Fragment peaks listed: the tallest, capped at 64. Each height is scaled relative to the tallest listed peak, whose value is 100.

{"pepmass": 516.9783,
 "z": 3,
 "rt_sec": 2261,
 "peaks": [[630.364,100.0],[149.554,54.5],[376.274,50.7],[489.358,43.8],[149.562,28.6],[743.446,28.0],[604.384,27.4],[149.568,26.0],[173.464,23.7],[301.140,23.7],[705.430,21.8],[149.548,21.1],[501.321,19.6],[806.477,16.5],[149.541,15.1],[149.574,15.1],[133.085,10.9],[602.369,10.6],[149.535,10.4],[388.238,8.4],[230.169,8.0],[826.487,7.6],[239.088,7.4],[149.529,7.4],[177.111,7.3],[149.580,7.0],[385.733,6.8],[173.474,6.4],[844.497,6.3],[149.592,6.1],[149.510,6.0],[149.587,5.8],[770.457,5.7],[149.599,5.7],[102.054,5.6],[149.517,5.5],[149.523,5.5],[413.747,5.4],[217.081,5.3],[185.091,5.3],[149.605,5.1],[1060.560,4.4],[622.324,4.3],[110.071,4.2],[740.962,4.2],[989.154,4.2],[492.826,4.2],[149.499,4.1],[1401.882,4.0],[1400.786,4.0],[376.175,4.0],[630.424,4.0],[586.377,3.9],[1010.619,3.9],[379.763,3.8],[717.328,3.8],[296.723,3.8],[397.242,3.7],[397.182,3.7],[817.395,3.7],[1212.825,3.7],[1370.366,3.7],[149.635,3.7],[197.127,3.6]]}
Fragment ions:
376.274: y1
489.358: y2
604.384: y3
705.430: y4
806.477: y5
388.238: b2
501.321: b3
630.364: b4
743.446: b5
844.497: b6
1060.560: b8
586.377: y3-H2O
826.487: b6-H2O
602.369: a4
217.081: internal TD
102.054: imm. E
230.169: cleaved tag
Leading candidate: [TMT6plex]-GTIEITTDIK[TMT6plex]
Certainty: 0.99
Calculated mass: 1547.9176 Da | Mass error: -2.9 ppm | Share of listed intensity explained: 47% | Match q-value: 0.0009 | Protein match: 60S acidic ribosomal protein P0 (CTHT_0067070, G0SGP3)

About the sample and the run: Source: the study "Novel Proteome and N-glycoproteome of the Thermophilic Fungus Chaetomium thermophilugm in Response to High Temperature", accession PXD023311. Species of origin: Thermochaetoides thermophila. Sample details: strain: CGMCC 3.17990; material: mycelium; medium: CCM medium; time: 3 days growth; temperature: 30, 50 and 55 °C mixed in one TMT set; fraction: 17. Digestion enzyme: trypsin. Note that the data were acquired on Q Exactive Plus with HCD fragmentation.